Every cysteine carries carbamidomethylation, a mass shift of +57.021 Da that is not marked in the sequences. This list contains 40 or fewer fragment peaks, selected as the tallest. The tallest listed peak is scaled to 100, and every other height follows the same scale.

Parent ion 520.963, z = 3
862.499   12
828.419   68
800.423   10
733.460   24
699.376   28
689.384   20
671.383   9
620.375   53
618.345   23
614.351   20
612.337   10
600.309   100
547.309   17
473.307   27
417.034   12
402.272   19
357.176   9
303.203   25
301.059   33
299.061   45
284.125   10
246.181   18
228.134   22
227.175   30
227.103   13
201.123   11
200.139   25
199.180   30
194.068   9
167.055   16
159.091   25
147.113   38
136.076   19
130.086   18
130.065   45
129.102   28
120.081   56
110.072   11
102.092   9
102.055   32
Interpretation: LRNTDVEIFAVGVK
How sure: near certain, 99%
Mods: none; Elemental formula: C70H117N19O21; Intensity explained: 57%; Cleavages seen: 9 of 13; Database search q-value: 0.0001; Protein's organism: Danio rerio; Neutral mass: 1559.867 Da
Peak assignments: 102.055 [immonium E] | 120.081 [immonium F] | 129.102 [y(1)-H2O] | 130.086 [y(1)-NH3] | 147.113 [y(1)] | 228.134 [int(AVG)] | 246.181 [y(2)] | 303.203 [y(3)] | 402.272 [y(4)] | 473.307 [y(5)] | 600.309 [b(5)] | 620.375 [y(6)] | 671.383 [a(6)] | 699.376 [b(6)] | 733.460 [y(7)] | 800.423 [a(7)] | 828.419 [b(7)] | 862.499 [y(8)]

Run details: Sampled organism(s): Danio rerio. Digest: trypsin. Source instrument: Q Exactive. The peak lists were processed by MaxQuant, which moves fragments of known charge to their 1+ m/z.